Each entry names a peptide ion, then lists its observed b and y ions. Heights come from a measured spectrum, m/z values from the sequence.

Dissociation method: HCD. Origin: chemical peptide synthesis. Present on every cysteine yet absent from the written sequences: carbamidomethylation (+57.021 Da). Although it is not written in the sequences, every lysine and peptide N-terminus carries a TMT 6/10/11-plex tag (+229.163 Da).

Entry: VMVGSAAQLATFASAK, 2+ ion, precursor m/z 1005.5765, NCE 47
[329.239:999] <b1>
[376.276:250] <y1>
[447.313:90] <y2>
[460.279:549] <b2>
[534.345:90] <y3>
[559.348:170] <b3>
[605.382:60] <y4>
[616.369:130] <b4>
[703.401:170] <b5>
[752.450:20] <y5>
[774.438:120] <b6>
[845.475:90] <b7>
[853.498:20] <y6>
[924.535:10] <y7>
[973.534:70] <b8>

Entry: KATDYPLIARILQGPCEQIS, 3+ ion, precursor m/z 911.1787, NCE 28
[106.050:23] <y1>
[219.134:114] <y2>
[347.193:45] <y3>
[437.774:431] <b4(2+)>
[476.235:23] <y4>
[519.305:114] <b5(2+)>
[567.832:45] <b6(2+)>
[624.374:114] <b7(2+)>
[680.916:68] <b8(2+)>
[716.434:45] <b9(2+)>
[733.319:45] <y6>
[790.340:159] <y7>
[794.485:91] <b10(2+)>
[851.027:136] <b11(2+)>
[874.540:68] <b4>
[907.569:522] <b12(2+)>
[918.399:68] <y8>
[971.598:999] <b13(2+)>
[1000.109:272] <b14(2+)>
[1037.603:45] <b5>
[1128.651:114] <b16(2+)>
[1193.172:295] <b17(2+)>
[1257.201:477] <b18(2+)>

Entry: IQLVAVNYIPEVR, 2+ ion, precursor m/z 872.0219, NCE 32
[175.119:470] <y1>
[274.187:999] <y2>
[343.254:889] <b1>
[403.230:20] <y3>
[471.313:779] <b2>
[500.283:539] <y4>
[584.397:629] <b3>
[613.367:110] <y5>
[683.465:609] <b4>
[754.502:470] <b5>
[776.430:90] <y6>
[853.571:320] <b6>
[890.473:210] <y7>
[967.614:250] <b7>
[989.541:180] <y8>
[1060.579:430] <y9>
[1130.677:240] <b8>
[1159.647:300] <y10>
[1243.761:260] <b9>
[1272.731:210] <y11>
[1400.790:410] <y12>
[1469.857:70] <b11>
[1568.925:40] <b12>

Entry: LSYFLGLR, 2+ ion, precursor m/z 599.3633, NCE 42
[175.119:999] <y1>
[288.203:40] <y2>
[343.254:250] <b1>
[345.224:90] <y3>
[430.286:230] <b2>
[458.309:60] <y4>
[593.350:350] <b3>
[605.377:50] <y5>
[740.418:330] <b4>
[768.440:50] <y6>
[853.502:80] <b5>
[855.472:150] <y7>
[910.524:160] <b6>

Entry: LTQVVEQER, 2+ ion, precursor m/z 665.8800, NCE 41
[175.119:979] <y1>
[304.162:120] <y2>
[343.254:470] <b1>
[380.203:20] <y6(2+)>
[432.220:420] <y3>
[444.302:300] <b2>
[561.263:110] <y4>
[572.361:999] <b3>
[660.331:140] <y5>
[671.429:719] <b4>
[759.400:120] <y6>
[770.497:260] <b5>
[887.458:100] <y7>
[899.540:150] <b6>
[988.506:270] <y8>
[1027.599:30] <b7>

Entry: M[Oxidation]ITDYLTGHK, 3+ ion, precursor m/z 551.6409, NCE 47
[257.171:390] <y2(2+)>
[285.682:120] <y3(2+)>
[336.206:60] <y4(2+)>
[376.276:999] <y1>
[377.206:220] <b1>
[392.748:10] <y5(2+)>
[490.290:90] <b2>
[513.335:230] <y2>
[570.356:300] <y3>
[591.337:30] <b3>
[671.404:210] <y4>
[706.364:330] <b4>
[784.488:20] <y5>
[869.428:50] <b5>

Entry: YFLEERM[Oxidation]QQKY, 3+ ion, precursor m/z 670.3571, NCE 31
[182.081:55] <y1>
[393.234:222] <b1>
[534.290:200] <b6(2+)>
[539.339:244] <y2>
[540.302:211] <b2>
[549.800:155] <y6(2+)>
[614.321:533] <y7(2+)>
[653.386:355] <b3>
[667.398:222] <y3>
[678.843:33] <y8(2+)>
[735.385:67] <y9(2+)>
[735.866:55] <b9(2+)>
[782.429:999] <b4>
[795.456:200] <y4>
[808.919:111] <y10(2+)>
[911.471:300] <b5>
[942.492:55] <y5>
[1067.572:33] <b6>

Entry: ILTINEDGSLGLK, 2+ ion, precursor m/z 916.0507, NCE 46
[343.254:999] <b1>
[376.276:420] <y1>
[456.338:619] <b2>
[489.360:110] <y2>
[546.381:220] <y3>
[557.386:430] <b3>
[659.465:70] <y4>
[670.470:70] <b4>
[746.497:30] <y5>
[784.513:60] <b5>
[803.519:90] <y6>
[913.556:20] <b6>
[918.546:20] <y7>
[1028.583:30] <b7>
[1085.604:10] <b8>
[1172.636:10] <b9>

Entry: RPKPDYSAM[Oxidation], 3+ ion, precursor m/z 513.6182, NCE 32
[166.053:645] <y1>
[193.639:83] <b1(2+)>
[237.090:146] <y2>
[324.122:21] <y3>
[386.271:83] <b1>
[420.795:104] <b3(2+)>
[487.186:104] <y4>
[526.834:999] <b5(2+)>
[608.366:167] <b6(2+)>
[651.882:645] <b7(2+)>
[687.401:562] <b8(2+)>

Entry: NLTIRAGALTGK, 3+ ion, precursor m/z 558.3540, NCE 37
[344.213:18] <b1>
[376.276:15] <y1>
[414.269:21] <b5(2+)>
[433.297:57] <y2>
[457.297:13] <b2>
[478.298:4] <b7(2+)>
[513.817:6] <b8(2+)>
[534.345:57] <y3>
[558.345:999] <b3>
[570.359:6] <b9(2+)>
[608.882:10] <y10(2+)>
[620.882:6] <b10(2+)>
[647.429:19] <y4>
[649.393:3] <b11(2+)>
[665.424:13] <y11(2+)>
[671.429:12] <b4>
[718.466:5] <y5>
[775.488:12] <y6>
[846.525:15] <y7>

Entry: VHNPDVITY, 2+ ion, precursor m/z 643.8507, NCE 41
[182.081:100] <y1>
[283.129:80] <y2>
[329.239:210] <b1>
[339.200:90] <b4(2+)>
[396.213:40] <y3>
[396.714:999] <b5(2+)>
[446.248:20] <b6(2+)>
[466.298:549] <b2>
[580.340:509] <b3>
[677.393:20] <b4>
[792.420:360] <b5>
[891.489:50] <b6>